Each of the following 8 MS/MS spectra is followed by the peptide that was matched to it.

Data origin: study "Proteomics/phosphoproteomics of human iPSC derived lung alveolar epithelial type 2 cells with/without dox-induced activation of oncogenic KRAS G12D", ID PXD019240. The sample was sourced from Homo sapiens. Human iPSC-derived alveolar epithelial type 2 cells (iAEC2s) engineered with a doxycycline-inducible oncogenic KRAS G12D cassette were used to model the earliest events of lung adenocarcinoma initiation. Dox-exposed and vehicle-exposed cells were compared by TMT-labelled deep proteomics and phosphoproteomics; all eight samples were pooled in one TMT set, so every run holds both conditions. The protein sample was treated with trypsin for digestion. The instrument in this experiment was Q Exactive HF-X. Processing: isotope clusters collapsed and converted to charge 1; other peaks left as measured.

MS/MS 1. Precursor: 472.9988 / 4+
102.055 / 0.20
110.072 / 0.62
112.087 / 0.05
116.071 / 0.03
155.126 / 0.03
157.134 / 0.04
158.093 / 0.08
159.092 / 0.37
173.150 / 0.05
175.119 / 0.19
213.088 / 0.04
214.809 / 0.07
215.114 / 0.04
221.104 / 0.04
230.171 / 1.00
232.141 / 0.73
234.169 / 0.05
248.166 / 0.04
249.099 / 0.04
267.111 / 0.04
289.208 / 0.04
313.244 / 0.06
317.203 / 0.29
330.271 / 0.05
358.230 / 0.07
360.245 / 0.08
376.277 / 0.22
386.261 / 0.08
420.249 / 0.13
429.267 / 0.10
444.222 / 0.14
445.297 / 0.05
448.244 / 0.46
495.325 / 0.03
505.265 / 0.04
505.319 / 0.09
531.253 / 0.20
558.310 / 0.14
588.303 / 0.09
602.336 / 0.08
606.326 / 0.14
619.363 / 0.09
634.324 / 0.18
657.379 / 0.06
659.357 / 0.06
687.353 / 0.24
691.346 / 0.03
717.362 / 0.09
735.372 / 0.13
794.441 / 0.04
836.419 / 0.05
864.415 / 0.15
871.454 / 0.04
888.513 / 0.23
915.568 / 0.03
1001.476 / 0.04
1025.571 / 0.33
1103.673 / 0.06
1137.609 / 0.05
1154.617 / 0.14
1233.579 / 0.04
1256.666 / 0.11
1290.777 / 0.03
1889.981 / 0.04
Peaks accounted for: 102.06 is E immonium, 110.07 is H immonium, 112.09 is R-NH3 immonium, 158.09 is y1-NH3, 159.09 is W immonium, 175.12 is y1, 213.09 is int(PD), 215.11 is y2-NH3, 230.17 is cleaved tag, 232.14 is y2, 249.10 is int(EH-H2O), 267.11 is int(EH), 289.21 is a1, 317.20 is b1, 420.25 is a2, 444.22 is y4, 445.30 is int(K[TMT6plex]S), 448.24 is b2, 495.33 is int(HK[TMT6plex]), 531.25 is y5, 606.33 is a3, 634.32 is b3, 657.38 is int(K[TMT6plex]SPD), 717.36 is b4-H2O, 735.37 is b4, 836.42 is a5, 864.42 is b5, 888.51 is y6, 1001.48 is b6, 1025.57 is y7, 1154.62 is y8
Ranked matches:
#1 [TMT6plex]-SMWTEHK[TMT6plex]SPDGR (99%)
Mods: a TMT 6/10/11-plex tag on the N-terminus and a TMT 6/10/11-plex tag on K7; Chemical formula: C76[13C]8H131N21[15N]2O24S; Matched intensity: 73%; Protein's organism: Homo sapiens

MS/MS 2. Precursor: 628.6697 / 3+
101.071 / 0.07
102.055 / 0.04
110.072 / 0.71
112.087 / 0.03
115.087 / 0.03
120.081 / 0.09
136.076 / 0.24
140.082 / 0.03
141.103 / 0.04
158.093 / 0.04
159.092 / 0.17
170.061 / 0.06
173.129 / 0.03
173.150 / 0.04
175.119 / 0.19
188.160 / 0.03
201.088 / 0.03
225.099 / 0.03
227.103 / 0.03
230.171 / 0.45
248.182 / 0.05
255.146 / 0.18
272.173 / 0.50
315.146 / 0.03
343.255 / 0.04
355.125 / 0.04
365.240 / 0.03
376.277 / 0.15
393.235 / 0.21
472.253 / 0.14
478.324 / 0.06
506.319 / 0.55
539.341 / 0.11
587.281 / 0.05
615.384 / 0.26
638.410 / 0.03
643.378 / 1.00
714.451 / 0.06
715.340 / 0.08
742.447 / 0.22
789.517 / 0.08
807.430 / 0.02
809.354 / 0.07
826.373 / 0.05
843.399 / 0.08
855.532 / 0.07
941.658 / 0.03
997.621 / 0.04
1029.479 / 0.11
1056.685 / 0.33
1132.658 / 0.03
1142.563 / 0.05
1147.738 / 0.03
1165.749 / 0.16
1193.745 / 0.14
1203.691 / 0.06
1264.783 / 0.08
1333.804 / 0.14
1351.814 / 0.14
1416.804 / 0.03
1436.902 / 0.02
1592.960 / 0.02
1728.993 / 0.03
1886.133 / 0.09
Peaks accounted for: 101.07 is Q immonium, 102.06 is E immonium, 110.07 is H immonium, 112.09 is R-NH3 immonium, 136.08 is Y immonium, 158.09 is y1-NH3, 159.09 is W immonium, 175.12 is y1, 201.09 is int(AE), 227.10 is int(EP), 230.17 is cleaved tag, 255.15 is y2-NH3, 272.17 is y2, 315.15 is int(WQ), 365.24 is a1, 393.24 is b1, 472.25 is y4, 478.32 is a2, 506.32 is b2, 587.28 is y5, 615.38 is a3, 643.38 is b3, 714.45 is a4, 715.34 is y6, 742.45 is b4, 826.37 is y7-NH3, 843.40 is y7, 855.53 is b5, 1029.48 is y8, 1142.56 is y9
Ranked matches:
#1 [TMT6plex]-YLHVLWQQDAEPR (99%)
Mods: a TMT 6/10/11-plex tag on the N-terminus; Chemical formula: C84[13C]4H131N22[15N]O23; Matched intensity: 71%; Protein's organism: Homo sapiens

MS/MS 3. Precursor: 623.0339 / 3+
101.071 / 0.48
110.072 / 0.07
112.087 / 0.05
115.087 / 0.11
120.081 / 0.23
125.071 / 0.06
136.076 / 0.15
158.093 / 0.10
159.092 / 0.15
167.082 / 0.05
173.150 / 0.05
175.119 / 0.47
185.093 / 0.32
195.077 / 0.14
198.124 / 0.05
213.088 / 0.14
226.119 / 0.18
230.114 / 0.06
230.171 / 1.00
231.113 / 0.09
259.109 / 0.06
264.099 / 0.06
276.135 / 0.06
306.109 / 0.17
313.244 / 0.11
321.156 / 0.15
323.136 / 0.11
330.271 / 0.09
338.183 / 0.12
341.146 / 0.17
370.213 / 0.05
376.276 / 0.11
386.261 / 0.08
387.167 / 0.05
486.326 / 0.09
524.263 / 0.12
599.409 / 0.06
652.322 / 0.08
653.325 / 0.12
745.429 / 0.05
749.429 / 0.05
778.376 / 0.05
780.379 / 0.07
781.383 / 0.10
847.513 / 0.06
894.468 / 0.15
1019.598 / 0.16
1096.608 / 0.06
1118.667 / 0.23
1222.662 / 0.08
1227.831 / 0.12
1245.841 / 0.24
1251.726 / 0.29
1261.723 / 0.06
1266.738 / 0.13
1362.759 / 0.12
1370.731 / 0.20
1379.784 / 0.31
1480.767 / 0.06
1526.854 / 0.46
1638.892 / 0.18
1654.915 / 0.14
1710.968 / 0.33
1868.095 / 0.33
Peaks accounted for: 112.09 is R-NH3 immonium, 120.08 is F immonium, 158.09 is y1-NH3, 175.12 is y1, 230.17 is cleaved tag, 745.43 is y11-NH3^2, 749.43 is y6, 847.51 is b3, 1019.60 is b5, 1118.67 is b6
Ranked matches:
#1 [TMT6plex]-MK[TMT6plex]ETAVFINISR (90%)
Mods: a TMT 6/10/11-plex tag on the N-terminus and a TMT 6/10/11-plex tag on K2; Chemical formula: C78[13C]8H145N19[15N]2O22S; Matched intensity: 24%; Protein's organism: Homo sapiens

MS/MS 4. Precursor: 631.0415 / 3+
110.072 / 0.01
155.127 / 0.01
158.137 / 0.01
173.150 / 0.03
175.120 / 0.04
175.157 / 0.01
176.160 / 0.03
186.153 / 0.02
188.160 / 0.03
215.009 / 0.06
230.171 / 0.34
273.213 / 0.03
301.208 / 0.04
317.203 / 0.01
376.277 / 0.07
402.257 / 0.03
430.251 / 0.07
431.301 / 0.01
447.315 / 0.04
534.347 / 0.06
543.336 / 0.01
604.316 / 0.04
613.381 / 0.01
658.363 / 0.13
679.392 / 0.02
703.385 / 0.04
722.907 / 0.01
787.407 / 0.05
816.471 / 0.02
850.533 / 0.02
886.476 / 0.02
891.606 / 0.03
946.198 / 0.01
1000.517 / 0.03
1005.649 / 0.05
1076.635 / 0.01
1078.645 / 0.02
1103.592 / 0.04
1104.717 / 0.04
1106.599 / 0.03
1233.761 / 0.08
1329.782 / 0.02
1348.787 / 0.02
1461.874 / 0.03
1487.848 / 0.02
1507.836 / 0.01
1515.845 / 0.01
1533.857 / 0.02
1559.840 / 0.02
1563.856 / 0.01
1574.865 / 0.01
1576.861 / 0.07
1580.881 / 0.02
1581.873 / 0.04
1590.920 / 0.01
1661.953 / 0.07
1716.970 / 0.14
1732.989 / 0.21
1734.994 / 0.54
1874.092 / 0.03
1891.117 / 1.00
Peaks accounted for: 230.17 is cleaved tag, 273.21 is a1, 301.21 is b1, 376.28 is y1, 402.26 is a2, 430.25 is b2, 447.32 is y2, 534.35 is y3, 543.34 is b3, 658.36 is b4, 679.39 is b8^2, 722.91 is b9^2, 787.41 is b5, 886.48 is b6, 891.61 is y4, 1000.52 is b7, 1005.65 is y5, 1104.72 is y6, 1233.76 is y7, 1348.79 is y8, 1461.87 is y9, 1487.85 is a10, 1515.85 is b10, 1590.92 is y10, 1891.12 is precursor
Ranked matches:
#1 [TMT6plex]-AELDEVNK[TMT6plex]SAK[TMT6plex] (99%)
Mods: a TMT 6/10/11-plex tag on the N-terminus, a TMT 6/10/11-plex tag on K8 and a TMT 6/10/11-plex tag on K11; Chemical formula: C74[13C]12H146N17[15N]3O26; Matched intensity: 56%; Protein's organism: Homo sapiens

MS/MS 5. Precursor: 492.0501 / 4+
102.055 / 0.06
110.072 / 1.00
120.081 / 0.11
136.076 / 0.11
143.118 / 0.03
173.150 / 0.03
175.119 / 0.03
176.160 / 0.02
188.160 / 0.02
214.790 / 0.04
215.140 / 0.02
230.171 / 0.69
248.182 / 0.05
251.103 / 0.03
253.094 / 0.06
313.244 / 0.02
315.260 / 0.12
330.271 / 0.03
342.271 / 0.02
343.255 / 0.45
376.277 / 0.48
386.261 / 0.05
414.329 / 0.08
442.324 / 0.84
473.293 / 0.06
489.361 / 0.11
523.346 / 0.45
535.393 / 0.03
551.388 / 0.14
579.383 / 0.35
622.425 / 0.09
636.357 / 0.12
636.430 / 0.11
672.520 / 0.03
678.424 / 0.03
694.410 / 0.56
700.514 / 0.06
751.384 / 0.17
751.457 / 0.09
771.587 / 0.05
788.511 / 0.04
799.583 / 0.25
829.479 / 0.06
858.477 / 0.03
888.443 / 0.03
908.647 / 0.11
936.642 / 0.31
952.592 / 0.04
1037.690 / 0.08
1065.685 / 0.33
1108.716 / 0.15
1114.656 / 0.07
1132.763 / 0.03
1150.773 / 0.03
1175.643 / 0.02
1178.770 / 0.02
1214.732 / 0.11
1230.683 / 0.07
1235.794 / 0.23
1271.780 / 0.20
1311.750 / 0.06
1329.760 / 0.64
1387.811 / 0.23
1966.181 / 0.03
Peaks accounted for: 110.07 is H immonium, 120.08 is F immonium, 136.08 is Y immonium, 230.17 is cleaved tag, 253.09 is int(HD), 315.26 is a1, 343.26 is b1, 376.28 is y1, 414.33 is a2, 442.32 is b2, 473.29 is int(K[TMT6plex]D), 523.35 is y2, 551.39 is a3, 579.38 is b3, 636.36 is int(DYK[TMT6plex]), 636.43 is y3, 694.41 is b4, 751.38 is int(DYK[TMT6plex]D), 751.46 is y4, 1108.72 is y5, 1214.73 is b6, 1271.78 is y6, 1311.75 is b7-H2O, 1329.76 is b7
Ranked matches:
#1 [TMT6plex]-IVHDYK[TMT6plex]DIFK[TMT6plex] (99%)
Mods: a TMT 6/10/11-plex tag on the N-terminus, a TMT 6/10/11-plex tag on K6 and a TMT 6/10/11-plex tag on K10; Chemical formula: C85[13C]12H152N17[15N]3O22; Matched intensity: 71%; Protein's organism: Homo sapiens

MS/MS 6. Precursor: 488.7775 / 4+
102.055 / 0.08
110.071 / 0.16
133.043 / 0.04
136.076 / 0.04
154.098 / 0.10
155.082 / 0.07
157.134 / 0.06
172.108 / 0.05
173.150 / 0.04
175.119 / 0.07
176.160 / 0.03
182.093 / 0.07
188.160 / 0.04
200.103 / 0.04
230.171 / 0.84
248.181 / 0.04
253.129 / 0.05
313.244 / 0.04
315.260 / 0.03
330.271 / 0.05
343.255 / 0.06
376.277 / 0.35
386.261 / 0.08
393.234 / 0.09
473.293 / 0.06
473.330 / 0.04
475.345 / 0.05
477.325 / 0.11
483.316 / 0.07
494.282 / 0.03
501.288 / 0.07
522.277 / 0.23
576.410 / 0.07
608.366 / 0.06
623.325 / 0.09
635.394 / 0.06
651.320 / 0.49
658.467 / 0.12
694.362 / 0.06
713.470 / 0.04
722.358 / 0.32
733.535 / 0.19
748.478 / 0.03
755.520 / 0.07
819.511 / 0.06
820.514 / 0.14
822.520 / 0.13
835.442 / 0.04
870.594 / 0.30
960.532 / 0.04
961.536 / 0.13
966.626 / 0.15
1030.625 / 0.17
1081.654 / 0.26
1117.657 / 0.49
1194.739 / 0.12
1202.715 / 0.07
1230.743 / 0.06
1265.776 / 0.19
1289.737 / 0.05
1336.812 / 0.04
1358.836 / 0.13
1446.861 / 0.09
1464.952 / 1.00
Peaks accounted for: 102.06 is E immonium, 110.07 is H immonium, 133.04 is C(cam) immonium, 136.08 is Y immonium, 230.17 is cleaved tag, 376.28 is y1, 393.23 is b1, 494.28 is a2, 522.28 is b2, 623.33 is a3, 651.32 is b3, 694.36 is a4, 722.36 is b4, 733.54 is y2, 835.44 is b5, 870.59 is y3, 1030.63 is y4, 1117.66 is y5, 1230.74 is y6
Ranked matches:
#1 [TMT6plex]-YEEAISC[Carbamidomethyl]HK[TMT6plex]K[TMT6plex] (99%)
Mods: a TMT 6/10/11-plex tag on the N-terminus, carbamidomethylation on C7, a TMT 6/10/11-plex tag on K9 and a TMT 6/10/11-plex tag on K10; Chemical formula: C78[13C]12H145N18[15N]3O24S; Matched intensity: 48%; Protein's organism: Homo sapiens

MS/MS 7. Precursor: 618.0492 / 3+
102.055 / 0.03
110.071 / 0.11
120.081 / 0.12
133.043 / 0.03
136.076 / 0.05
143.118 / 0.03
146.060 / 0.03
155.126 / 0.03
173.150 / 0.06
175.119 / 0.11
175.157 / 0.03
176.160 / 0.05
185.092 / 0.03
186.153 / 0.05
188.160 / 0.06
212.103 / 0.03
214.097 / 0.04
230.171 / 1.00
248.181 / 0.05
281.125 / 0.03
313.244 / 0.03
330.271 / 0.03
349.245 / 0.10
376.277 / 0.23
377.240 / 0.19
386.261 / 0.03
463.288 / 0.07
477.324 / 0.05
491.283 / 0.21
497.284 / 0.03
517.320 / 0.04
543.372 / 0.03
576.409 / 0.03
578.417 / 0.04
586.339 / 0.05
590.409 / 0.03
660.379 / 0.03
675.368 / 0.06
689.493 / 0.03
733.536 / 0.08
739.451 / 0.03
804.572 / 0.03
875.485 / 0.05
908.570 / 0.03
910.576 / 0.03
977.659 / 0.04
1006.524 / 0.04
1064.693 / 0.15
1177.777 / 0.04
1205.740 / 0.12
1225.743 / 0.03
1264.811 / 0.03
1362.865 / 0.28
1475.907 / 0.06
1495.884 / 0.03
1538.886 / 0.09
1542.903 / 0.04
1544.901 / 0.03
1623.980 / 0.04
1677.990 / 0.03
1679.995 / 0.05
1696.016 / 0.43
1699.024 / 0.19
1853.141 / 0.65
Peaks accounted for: 120.08 is F immonium, 230.17 is cleaved tag, 349.25 is a1, 376.28 is y1, 377.24 is b1, 463.29 is a2, 491.28 is b2, 675.37 is b4, 733.54 is y2, 875.49 is b6, 977.66 is y4, 1006.52 is b7, 1064.69 is y5, 1177.78 is y6, 1264.81 is y7, 1475.91 is y9
Ranked matches:
#1 [TMT6plex]-FNPSISMIK[TMT6plex]K[TMT6plex] (99%)
Mods: a TMT 6/10/11-plex tag on the N-terminus, a TMT 6/10/11-plex tag on K9 and a TMT 6/10/11-plex tag on K10; Chemical formula: C77[13C]12H149N16[15N]3O20S; Matched intensity: 42%; Protein's organism: Homo sapiens

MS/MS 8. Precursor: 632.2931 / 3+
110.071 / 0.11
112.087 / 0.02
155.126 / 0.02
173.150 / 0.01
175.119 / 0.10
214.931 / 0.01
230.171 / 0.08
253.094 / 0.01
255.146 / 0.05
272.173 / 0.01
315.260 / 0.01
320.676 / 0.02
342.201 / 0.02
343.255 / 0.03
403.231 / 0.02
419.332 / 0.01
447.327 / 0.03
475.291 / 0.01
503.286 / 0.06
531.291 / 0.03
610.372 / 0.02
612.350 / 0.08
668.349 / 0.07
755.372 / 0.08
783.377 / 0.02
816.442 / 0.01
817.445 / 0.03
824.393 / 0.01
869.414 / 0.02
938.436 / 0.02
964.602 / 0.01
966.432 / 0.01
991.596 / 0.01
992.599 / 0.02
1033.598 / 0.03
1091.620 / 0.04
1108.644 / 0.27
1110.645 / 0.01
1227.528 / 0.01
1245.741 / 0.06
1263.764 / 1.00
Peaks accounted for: 110.07 is H immonium, 112.09 is R-NH3 immonium, 175.12 is y1, 230.17 is cleaved tag, 315.26 is a1, 320.68 is b3^2, 343.26 is b1, 403.23 is y3, 475.29 is a2, 503.29 is b2, 531.29 is y4, 612.35 is a3, 668.35 is y5, 755.37 is b4, 783.38 is y6, 869.41 is b5, 966.43 is b6-NH3, 1227.53 is b8
Ranked matches:
#1 [TMT6plex]-LC[Carbamidomethyl]HDNNEDHQLDR (99%)
Mods: a TMT 6/10/11-plex tag on the N-terminus and carbamidomethylation on C2; Chemical formula: C73[13C]4H120N25[15N]O28S; Matched intensity: 32%; Protein's organism: Homo sapiens